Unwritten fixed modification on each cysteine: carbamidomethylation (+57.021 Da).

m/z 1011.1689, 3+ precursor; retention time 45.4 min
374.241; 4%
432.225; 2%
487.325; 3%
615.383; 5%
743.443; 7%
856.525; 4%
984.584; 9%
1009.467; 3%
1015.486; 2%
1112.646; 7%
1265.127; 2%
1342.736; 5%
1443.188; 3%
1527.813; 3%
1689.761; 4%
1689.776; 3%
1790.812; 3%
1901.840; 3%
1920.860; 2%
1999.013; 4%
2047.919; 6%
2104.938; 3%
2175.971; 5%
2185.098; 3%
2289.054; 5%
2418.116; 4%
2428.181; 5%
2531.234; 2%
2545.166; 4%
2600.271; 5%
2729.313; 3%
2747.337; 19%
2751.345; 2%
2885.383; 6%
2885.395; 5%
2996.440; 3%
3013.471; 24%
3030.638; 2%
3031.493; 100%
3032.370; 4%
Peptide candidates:
1) NGIFATNEWKNDNGQTEQGALQQLNIK | 0.99
PTMs: none; Calculated mass: 3030.4795 Da; Mass error: +1.8 ppm; Matched intensity: 80%; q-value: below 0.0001; Residues the ladder does not order: N1-I3, N7-E8, K10-N13, G14-Q15, N25-I26
Peak assignments: 374.241 is y_3, 432.225 is b_4, 487.325 is y_4, 615.383 is y_5, 743.443 is y_6, 856.525 is y_7, 984.584 is y_9, 1112.646 is y_10, 1265.127 is y_22^2+, 1342.736 is y_12, 1443.188 is b_26^2+, 1527.813 is y_14, 1689.761 is b_15, 1790.812 is b_16, 1901.840 is b_17-H2O, 1999.013 is y_18, 2047.919 is b_18, 2104.938 is b_19, 2175.971 is b_20, 2185.098 is y_19, 2289.054 is b_21, 2428.181 is y_21, 2545.166 is b_23, 2600.271 is y_23, 2729.313 is y_24-H2O, 2747.337 is y_24, 2885.383 is b_26, 3031.493 is prec

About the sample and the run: The sample is from Chryseobacterium nematophagum. Recorded for this sample: material: culture supernatant (secreted proteins); genotype: wild type; time: overnight culture; extract: TCA precipitation. Enzymatic digestion was performed using trypsin. The experiment used timsTOF HT as its mass spectrometer.